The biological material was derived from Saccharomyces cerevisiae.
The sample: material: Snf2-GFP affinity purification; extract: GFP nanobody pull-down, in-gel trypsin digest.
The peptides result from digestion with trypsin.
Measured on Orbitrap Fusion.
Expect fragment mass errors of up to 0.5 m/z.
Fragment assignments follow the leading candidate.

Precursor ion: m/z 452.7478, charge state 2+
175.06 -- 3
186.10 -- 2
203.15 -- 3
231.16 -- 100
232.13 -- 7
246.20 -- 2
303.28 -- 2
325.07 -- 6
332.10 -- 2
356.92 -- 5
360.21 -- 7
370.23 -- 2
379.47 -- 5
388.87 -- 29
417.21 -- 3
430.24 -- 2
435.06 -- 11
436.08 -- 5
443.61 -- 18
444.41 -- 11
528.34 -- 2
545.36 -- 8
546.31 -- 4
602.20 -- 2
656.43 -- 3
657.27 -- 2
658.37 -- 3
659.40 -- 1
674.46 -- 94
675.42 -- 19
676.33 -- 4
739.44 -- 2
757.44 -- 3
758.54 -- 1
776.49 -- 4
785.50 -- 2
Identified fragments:
| m/z | ion |
|---|---|
| 175.06 | y1 |
| 303.28 | y2 |
| 545.36 | y4 |
| 674.46 | y5 |
| 231.16 | b2 |
| 360.21 | b3 |
| 656.43 | y5-H2O |
| 203.15 | a2 |
| 443.61 | precursor-H2O 2+ |
| 546.31 | y4 13C |
| 657.27 | y5-H2O 13C |
| 675.42 | y5 13C |
Candidates:
1) MVELEKR (55%)